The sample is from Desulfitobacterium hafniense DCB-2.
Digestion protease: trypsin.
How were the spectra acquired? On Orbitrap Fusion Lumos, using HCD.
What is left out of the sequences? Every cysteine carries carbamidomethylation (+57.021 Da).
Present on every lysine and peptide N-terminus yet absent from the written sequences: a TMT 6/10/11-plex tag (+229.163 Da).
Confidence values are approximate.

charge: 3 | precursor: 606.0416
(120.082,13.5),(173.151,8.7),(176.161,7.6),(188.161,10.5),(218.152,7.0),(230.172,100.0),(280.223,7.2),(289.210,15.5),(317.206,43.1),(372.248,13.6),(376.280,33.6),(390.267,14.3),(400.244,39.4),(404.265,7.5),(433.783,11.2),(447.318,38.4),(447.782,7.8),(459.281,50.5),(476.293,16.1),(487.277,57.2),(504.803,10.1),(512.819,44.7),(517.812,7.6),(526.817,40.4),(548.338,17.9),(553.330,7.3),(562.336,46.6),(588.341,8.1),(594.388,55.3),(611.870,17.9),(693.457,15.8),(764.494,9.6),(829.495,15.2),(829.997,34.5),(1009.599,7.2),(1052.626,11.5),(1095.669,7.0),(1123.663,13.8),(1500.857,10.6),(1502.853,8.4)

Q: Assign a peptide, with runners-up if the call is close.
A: KGYSGTAVFAK
Match probability: 0.99

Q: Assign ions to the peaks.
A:
376.280	y1
447.318	y2
594.388	y3
693.457	y4
764.494	y5
1009.599	y8
404.265	b3++
447.782	b4++
476.293	b5++
1052.626	b6
526.817	b6++
1123.663	b7
562.336	b7++
611.870	b8++
517.812	b6-H2O++
553.330	b7-H2O++
1095.669	a7
120.082	immonium F
230.172	tag ion

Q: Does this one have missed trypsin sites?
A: Missed after K1; count 1.

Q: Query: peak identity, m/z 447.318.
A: The ion observed at m/z 447.318 is y2. It represents the last 2 residues (AK), charge 1+.

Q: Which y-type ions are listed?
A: y1, y2, y3, y4, y5 and y8.